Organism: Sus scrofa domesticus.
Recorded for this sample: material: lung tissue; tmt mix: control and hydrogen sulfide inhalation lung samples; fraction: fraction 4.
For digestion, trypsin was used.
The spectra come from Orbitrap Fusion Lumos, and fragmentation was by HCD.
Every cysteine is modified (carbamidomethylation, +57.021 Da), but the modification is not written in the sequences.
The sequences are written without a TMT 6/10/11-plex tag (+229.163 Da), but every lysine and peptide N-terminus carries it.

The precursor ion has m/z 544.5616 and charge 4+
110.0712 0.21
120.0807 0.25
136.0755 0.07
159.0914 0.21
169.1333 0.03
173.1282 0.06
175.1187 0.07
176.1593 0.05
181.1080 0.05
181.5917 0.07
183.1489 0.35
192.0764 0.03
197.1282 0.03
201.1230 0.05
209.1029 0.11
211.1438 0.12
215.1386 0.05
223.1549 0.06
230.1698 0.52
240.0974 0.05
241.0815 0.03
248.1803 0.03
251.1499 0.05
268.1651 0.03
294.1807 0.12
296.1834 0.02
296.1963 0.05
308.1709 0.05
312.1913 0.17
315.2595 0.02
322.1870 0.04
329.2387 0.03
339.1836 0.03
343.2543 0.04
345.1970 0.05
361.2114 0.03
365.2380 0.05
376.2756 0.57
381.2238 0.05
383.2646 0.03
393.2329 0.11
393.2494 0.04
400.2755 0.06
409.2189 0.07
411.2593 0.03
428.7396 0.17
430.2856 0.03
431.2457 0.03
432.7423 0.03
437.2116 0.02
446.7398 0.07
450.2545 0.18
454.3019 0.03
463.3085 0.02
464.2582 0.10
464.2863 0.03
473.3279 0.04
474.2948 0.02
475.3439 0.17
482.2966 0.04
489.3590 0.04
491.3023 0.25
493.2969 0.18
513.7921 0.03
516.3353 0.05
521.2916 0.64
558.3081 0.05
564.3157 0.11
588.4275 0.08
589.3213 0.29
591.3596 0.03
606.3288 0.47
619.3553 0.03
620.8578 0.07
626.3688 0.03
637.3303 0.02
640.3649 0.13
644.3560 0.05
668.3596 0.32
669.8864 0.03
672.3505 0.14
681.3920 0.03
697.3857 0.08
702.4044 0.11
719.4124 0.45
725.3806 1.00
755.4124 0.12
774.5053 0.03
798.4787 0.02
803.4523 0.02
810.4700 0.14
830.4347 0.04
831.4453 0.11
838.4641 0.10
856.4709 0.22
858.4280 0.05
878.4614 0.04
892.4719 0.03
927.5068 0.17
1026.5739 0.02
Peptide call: YGAFGLPITVAHLDDK
Match probability: 99%
PTMs: only the fixed ones
Monoisotopic mass: 2174.2141 Da
Explained intensity: 74%
Precursor neutral mass: 2174.217 Da
Annotation:
| m/z | ion |
|---|---|
| 110.0712 | imm H |
| 120.0807 | imm F |
| 136.0755 | imm Y |
| 173.1282 | int(TV-CO) |
| 181.1080 | int(AH-CO) |
| 183.1489 | int(LP-CO) |
| 197.1282 | int(IT-H2O) |
| 201.1230 | int(TV) |
| 209.1029 | int(AH) |
| 211.1438 | int(LP) |
| 215.1386 | int(IT) |
| 223.1549 | int(HL-CO) |
| 230.1698 | intact tag |
| 251.1499 | int(HL) |
| 268.1651 | int(GLP) |
| 294.1807 | int(PIT-H2O) |
| 308.1709 | int(VAH) |
| 312.1913 | int(PIT) |
| 322.1870 | int(AHL) |
| 365.2380 | a1 |
| 376.2756 | y1 |
| 393.2329 | b1 |
| 409.2189 | int(TVAH) |
| 411.2593 | int(PITV) |
| 428.7396 | y5^2+ |
| 437.2116 | int(AHLD) |
| 450.2545 | b2 |
| 464.2582 | y6^2+ |
| 482.2966 | int(PITVA) |
| 491.3023 | y2 |
| 493.2969 | a3 |
| 513.7921 | y7^2+ |
| 521.2916 | b3 |
| 564.3157 | y8^2+ |
| 606.3288 | y3 |
| 619.3553 | int(PITVAH) |
| 620.8578 | y9^2+ |
| 640.3649 | a4 |
| 668.3596 | b4 |
| 697.3857 | a5 |
| 719.4124 | y4 |
| 725.3806 | b5 |
| 810.4700 | a6 |
| 838.4641 | b6 |
| 856.4709 | y5 |
| 927.5068 | y6 |
| 1026.5739 | y7 |